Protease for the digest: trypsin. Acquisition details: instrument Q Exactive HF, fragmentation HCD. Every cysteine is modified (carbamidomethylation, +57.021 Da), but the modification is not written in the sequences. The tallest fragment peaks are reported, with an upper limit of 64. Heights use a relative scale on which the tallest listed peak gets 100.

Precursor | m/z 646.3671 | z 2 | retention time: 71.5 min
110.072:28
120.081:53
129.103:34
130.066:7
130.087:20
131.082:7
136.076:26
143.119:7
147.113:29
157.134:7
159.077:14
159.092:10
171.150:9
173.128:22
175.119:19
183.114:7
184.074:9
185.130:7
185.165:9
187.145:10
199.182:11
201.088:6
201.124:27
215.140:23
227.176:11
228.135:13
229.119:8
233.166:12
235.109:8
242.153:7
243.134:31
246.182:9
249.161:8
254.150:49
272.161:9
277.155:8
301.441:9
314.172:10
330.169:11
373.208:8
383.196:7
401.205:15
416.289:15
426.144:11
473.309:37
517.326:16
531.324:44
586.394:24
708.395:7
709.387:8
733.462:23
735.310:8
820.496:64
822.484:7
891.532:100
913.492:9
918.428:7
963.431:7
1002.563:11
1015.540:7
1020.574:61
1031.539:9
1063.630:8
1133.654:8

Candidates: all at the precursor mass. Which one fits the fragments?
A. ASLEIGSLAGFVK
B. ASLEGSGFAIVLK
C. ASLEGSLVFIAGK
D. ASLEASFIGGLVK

It is D, ASLEASFIGGLVK.

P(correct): 99%
Ion assignments: 120.081 (immonium F), 129.103 (y1-H2O), 130.087 (y1-NH3), 131.082 (a2), 147.113 (y1), 159.077 (b2), 173.128 (int. SL-CO), 183.114 (int. SL-H2O), 201.088 (int. EA), 201.124 (int. SL), 215.140 (int. LE-CO), 228.135 (int. IGG), 235.109 (int. SF), 243.134 (int. LE), 246.182 (y2), 254.150 (b3-H2O), 272.161 (b3), 314.172 (int. LEA), 330.169 (int. SLE), 373.208 (a4), 383.196 (b4-H2O), 401.205 (b4), 416.289 (y4), 473.309 (y5), 586.394 (y6), 733.462 (y7), 820.496 (y8), 891.532 (y9), 1002.563 (y10-H2O), 1020.574 (y10), 1133.654 (y11)